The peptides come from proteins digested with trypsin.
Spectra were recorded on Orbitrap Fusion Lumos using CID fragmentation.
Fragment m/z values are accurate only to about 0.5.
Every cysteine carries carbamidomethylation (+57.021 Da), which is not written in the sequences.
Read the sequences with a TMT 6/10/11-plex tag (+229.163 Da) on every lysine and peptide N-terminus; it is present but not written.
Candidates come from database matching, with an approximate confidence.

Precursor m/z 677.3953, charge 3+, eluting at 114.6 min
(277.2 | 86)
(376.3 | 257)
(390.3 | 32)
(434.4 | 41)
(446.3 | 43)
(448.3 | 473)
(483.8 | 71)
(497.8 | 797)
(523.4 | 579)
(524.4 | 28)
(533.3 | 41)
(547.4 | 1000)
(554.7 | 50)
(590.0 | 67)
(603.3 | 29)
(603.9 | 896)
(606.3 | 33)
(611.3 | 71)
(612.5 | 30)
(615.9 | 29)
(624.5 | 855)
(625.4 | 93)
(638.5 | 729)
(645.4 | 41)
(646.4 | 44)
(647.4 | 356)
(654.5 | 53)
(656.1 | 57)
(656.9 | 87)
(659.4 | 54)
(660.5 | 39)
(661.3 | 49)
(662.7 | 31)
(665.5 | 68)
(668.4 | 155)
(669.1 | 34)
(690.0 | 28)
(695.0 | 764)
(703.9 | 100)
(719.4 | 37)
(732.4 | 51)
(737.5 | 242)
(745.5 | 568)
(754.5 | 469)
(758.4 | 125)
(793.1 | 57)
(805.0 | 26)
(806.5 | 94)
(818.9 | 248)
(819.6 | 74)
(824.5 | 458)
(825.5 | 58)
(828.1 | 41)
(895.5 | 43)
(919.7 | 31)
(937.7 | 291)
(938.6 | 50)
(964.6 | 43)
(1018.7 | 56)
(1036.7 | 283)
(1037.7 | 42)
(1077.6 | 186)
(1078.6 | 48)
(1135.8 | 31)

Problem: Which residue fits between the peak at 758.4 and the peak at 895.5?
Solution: The spacing of 137.1 matches histidine (H), whose residue mass is 137.1.

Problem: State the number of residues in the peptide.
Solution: Residues: 14.

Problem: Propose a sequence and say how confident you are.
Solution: SEPSQHVVLSLTFK
P(correct): 99%
Alternatives: none close

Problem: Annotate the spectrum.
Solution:
376.3: y1
523.4: y2
624.5: y3
737.5: y4
824.5: y5
937.7: y6
1036.7: y7
1135.8: y8
793.1: y12++
446.3: b2
758.4: b5
895.5: b6
448.3: b6++
497.8: b7++
547.4: b8++
603.9: b9++
647.4: b10++
703.9: b11++
754.5: b12++
828.1: b13++
806.5: y5-H2O
919.7: y6-H2O
1018.7: y7-H2O
638.5: b10-H2O++
695.0: b11-H2O++
745.5: b12-H2O++
818.9: b13-H2O++
524.4: y2 isotope
625.4: y3 isotope
825.5: y5 isotope
938.6: y6 isotope
1037.7: y7 isotope